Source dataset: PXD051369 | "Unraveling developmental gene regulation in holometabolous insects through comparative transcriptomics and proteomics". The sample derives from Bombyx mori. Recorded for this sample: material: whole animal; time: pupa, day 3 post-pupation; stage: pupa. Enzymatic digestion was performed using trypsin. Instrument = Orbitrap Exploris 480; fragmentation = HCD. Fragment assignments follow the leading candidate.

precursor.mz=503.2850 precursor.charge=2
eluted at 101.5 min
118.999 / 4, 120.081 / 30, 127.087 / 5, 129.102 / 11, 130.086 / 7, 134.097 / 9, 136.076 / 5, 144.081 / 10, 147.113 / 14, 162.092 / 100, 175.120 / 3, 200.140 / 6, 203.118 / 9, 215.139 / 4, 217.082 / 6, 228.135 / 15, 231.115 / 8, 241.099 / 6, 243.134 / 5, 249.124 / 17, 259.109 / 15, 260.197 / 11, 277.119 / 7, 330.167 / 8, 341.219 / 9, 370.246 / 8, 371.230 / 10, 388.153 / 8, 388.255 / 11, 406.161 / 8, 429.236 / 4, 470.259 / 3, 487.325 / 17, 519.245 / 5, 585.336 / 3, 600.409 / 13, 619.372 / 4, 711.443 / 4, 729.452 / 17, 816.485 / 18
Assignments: 147.113 = y1, 260.197 = y2, 388.255 = y3, 487.325 = y4, 600.409 = y5, 729.452 = y6, 816.485 = y7, 277.119 = b2, 406.161 = b3, 519.245 = b4, 129.102 = y1-H2O, 130.086 = y1-NH3, 370.246 = y3-H2O, 371.230 = y3-NH3, 711.443 = y6-H2O, 259.109 = b2-H2O, 388.153 = b3-H2O, 162.092 = a1, 249.124 = a2, 200.140 = internal VQ-CO, 215.139 = internal EI-CO, 217.082 = internal SE, 228.135 = internal VQ, 243.134 = internal EI, 330.167 = internal SEI, 341.219 = internal IVQ, 429.236 = internal SEIV, 470.259 = internal EIVQ, 120.081 = imm. F
Ranked matches:
* (ac)-FSEIVQLK	high
Share of listed intensity explained: 85%; Neutral mass: 1004.555 Da; Residues whose order the peaks leave open: none